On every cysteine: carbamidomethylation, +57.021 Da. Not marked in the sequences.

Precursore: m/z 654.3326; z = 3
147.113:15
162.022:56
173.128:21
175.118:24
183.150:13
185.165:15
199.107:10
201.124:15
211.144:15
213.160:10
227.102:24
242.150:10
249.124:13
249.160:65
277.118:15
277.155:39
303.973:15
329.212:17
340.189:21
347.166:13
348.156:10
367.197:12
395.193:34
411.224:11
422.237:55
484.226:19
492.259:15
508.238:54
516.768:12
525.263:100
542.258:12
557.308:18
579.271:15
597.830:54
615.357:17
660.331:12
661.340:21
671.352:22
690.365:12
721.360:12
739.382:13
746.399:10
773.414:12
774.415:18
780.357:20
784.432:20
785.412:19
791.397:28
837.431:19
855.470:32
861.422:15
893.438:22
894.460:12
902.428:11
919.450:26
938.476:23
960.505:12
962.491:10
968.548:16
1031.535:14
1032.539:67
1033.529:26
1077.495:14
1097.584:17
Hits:
1) VLSYGPGPLDTDMQQLAR (prob. 90%)
Elemental formula: C85H137N23O28S
Theoretical neutral mass: 1959.9724 Da
Precursor mass error: +1.8 ppm
Bonds covered: 7 of 17
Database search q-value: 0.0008
Taxon: Bos taurus
Precursor neutral mass: 1959.976 Da
Order not shown by the fragments: V1-L2, S3-G5, P6-L9, D10-T11, Q14-A17
Labelled peaks: {"175.12": "y1", "615.36": "y5", "746.40": "y6", "861.42": "y7", "1077.50": "y9", "721.36": "y13++", "213.16": "b2", "185.17": "a2"}
Apparently also in the isolation window: IPELAINPLGDR, 2+, precursor 654.37. Ions: b2 211.14, b3 340.19, y3 347.17, y5 557.31, y6 671.35, y7 784.43, y8 855.47, y9 968.55

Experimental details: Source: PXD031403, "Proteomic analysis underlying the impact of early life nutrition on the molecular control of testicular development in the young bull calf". Species of origin: Bos taurus. Conditions of this sample: material: testes parenchyma. Digestion protease: trypsin. Spectra from Q Exactive, fragmentation method HCD.